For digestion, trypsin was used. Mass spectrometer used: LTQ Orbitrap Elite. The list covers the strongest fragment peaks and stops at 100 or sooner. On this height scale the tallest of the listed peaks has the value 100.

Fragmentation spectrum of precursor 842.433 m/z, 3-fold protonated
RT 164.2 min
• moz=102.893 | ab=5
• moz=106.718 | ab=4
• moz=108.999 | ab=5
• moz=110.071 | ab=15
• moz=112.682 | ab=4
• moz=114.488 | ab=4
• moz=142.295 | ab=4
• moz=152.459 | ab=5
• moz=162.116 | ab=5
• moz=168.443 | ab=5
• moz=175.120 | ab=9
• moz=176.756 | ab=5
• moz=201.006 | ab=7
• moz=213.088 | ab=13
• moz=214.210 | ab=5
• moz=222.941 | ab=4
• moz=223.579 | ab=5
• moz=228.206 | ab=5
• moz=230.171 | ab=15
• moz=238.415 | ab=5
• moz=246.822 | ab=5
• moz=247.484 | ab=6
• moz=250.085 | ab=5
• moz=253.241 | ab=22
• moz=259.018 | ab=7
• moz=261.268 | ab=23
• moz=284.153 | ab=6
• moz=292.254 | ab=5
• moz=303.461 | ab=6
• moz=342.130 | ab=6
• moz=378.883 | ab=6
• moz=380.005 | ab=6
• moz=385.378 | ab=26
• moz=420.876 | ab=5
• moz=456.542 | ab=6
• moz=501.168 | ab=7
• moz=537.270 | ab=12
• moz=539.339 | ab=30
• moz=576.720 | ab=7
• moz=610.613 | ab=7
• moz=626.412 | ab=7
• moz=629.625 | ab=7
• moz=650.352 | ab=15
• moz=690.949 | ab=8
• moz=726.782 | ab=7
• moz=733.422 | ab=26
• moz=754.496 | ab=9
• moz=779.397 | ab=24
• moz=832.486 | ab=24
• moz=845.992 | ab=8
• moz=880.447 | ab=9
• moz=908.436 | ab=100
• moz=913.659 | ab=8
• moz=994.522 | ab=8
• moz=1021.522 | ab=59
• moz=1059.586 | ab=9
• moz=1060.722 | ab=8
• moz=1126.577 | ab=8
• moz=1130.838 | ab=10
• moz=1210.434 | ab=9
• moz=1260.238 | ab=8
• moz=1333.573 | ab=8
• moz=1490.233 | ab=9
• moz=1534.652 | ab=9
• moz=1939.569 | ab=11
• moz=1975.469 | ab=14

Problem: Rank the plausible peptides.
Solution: (+229.16)-C(+57.02)FIEEIPDETMVVGHYK(+229.16) 99%

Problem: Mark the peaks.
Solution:
- b5, 908.436
- b6, 1021.522
- y2, 539.339
- y4, 733.422
- b4, 779.397
- y5, 832.486
- imm H, 110.071
- whole tag, 230.171
- b3, 650.352
- internal PD, 213.088
- b2, 537.270
- a5, 880.447
- internal PDE, 342.130

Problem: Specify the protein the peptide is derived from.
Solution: Uncharacterized protein (MGAL_10B048345, A0A8B6EE40), residues 31 to 47.